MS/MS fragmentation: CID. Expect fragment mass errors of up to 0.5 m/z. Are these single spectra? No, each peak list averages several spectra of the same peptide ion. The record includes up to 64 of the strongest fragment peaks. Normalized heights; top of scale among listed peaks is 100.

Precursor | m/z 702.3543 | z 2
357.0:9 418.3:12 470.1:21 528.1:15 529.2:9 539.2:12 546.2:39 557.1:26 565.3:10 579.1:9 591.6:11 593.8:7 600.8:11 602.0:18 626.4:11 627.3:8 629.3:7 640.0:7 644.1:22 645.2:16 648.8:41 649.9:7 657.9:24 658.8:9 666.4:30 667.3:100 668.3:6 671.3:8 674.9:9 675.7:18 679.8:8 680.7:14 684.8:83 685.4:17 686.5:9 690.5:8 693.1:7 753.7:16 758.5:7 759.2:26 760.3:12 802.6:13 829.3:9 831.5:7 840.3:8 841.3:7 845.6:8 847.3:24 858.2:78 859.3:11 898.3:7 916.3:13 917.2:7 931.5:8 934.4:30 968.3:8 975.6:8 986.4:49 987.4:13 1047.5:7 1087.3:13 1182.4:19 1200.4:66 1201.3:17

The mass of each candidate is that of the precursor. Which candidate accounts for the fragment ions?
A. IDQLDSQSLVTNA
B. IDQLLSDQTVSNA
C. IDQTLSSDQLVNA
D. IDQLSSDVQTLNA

Best fit: D
Looking at matched b and y ions, we get 5 for A, 5 for B, 4 for C and 15 for D.

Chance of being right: 0.99
Interpreted peaks: y4+ = 418.3; y5+ = 546.2; y8+ = 847.3; y9+ = 934.4; y10+ = 1047.5; b3+ = 357.0; b4+ = 470.1; b5+ = 557.1; b6+ = 644.1; b7+ = 759.2; b8+ = 858.2; b9+ = 986.4; b10+ = 1087.3; b11+ = 1200.4; y5-H2O+ = 528.1; y8-H2O+ = 829.3; y9-H2O+ = 916.3; b5-H2O+ = 539.2; b8-H2O+ = 840.3; b9-H2O+ = 968.3; b11-H2O+ = 1182.4; parent-H2O++ = 693.1; b8+ isotope = 859.3; b9+ isotope = 987.4; b11+ isotope = 1201.3